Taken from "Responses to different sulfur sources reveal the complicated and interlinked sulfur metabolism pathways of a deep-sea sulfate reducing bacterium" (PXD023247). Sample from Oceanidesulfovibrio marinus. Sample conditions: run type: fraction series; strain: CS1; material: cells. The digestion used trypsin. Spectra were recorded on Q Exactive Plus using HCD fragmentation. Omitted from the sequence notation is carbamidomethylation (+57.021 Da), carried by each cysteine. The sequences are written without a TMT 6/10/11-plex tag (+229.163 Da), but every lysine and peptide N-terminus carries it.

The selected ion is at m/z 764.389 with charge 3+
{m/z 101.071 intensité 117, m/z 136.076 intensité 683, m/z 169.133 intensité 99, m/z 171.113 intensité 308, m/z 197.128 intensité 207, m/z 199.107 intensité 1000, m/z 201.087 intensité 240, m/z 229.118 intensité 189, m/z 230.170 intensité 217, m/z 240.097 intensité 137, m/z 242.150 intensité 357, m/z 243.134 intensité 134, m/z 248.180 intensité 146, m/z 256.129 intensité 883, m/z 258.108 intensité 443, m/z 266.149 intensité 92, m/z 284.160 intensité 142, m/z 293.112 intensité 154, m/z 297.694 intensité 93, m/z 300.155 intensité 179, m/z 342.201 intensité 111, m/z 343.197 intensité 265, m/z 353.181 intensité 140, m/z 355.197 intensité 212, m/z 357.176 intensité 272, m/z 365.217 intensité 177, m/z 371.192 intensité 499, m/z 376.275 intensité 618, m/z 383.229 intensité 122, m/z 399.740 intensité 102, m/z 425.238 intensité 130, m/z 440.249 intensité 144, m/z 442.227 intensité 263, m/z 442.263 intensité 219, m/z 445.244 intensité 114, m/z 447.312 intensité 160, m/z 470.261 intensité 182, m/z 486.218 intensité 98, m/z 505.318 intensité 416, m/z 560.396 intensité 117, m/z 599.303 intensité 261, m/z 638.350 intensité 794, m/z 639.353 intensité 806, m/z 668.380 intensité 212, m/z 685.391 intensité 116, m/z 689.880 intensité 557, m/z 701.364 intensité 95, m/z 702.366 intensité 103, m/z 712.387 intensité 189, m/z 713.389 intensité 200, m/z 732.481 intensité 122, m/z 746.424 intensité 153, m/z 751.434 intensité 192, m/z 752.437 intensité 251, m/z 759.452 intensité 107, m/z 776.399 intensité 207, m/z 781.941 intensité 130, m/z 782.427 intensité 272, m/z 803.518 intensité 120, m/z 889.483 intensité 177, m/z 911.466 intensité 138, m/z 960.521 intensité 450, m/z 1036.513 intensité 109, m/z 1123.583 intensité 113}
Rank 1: LLCCLAYEQENYEK
Estimated probability: 99%
PTMs: only the fixed ones; Molecular formula: C95[13C]8H161N21[15N]2O31S2; Theoretical neutral mass: 2290.1379 Da; Bonds covered: 9 of 13; Neutral mass: 2290.145 Da; Order taken from the database: L1-C4, E8-Q9
Annotated peaks: imm(Q) = 101.07 | imm(Y) = 136.08 | whole tag = 230.17 | y1 = 376.28 | y2 = 505.32 | y3 = 668.38 | b4 = 776.40 | y4 = 782.43 | b5 = 889.48 | y5 = 911.47 | b6 = 960.52 | b7 = 1123.58